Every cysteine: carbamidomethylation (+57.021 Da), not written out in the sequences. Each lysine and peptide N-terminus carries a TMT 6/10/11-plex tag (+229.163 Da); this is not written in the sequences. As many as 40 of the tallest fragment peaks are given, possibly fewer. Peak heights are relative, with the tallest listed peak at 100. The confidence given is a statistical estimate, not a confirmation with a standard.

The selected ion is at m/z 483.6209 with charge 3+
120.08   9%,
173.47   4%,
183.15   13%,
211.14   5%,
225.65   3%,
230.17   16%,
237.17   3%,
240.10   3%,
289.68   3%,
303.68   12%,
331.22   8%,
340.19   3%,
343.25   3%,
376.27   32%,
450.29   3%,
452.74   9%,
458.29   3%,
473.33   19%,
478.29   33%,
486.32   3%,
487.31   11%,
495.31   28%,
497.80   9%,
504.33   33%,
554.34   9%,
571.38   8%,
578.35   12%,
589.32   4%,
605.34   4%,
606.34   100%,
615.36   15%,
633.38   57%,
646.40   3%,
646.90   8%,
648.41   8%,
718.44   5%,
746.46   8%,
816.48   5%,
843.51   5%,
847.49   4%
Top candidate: TFQPLEQK (99%)
Molecular formula: C61[13C]8H111N13[15N]2O18
Calculated mass: 1447.8441 Da
Explained intensity: 72%
Bonds covered: 7 of 7
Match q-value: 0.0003
Protein's organism: Chaetomium thermophilum
Annotation:
120.08   9% (Imm-F),
173.47   4% (?),
183.15   13% (internal PL-CO),
211.14   5% (internal PL),
225.65   3% (?),
230.17   16% (cleaved tag),
237.17   3% (?),
240.10   3% (?),
289.68   3% (?),
303.68   12% (?),
331.22   8% (b1),
340.19   3% (internal PLE),
343.25   3% (?),
376.27   32% (y1),
450.29   3% (a2),
452.74   9% (?),
458.29   3% (?),
473.33   19% (?),
478.29   33% (b2),
486.32   3% (y2-H2O),
487.31   11% (y2-NH3),
495.31   28% (?),
497.80   9% (?),
504.33   33% (y2),
554.34   9% (?),
571.38   8% (?),
578.35   12% (a3),
589.32   4% (b3-NH3),
605.34   4% (?),
606.34   100% (b3),
615.36   15% (y3-H2O),
633.38   57% (y3),
646.40   3% (?),
646.90   8% (?),
648.41   8% (?),
718.44   5% (?),
746.46   8% (y4),
816.48   5% (b5),
843.51   5% (y5),
847.49   4% (?)

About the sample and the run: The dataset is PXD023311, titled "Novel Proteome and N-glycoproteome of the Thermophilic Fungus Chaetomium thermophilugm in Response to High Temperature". The material is from Thermochaetoides thermophila. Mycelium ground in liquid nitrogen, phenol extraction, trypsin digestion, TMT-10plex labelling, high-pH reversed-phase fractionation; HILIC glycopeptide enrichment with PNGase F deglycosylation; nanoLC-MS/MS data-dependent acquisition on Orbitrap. Sample conditions: strain: CGMCC 3.17990; material: mycelium; medium: CCM medium; time: 3 days growth; temperature: 30, 50 and 55 °C mixed in one TMT set; fraction: 8. Protease for the digest: trypsin. The spectra come from Q Exactive Plus, and fragmentation was by HCD.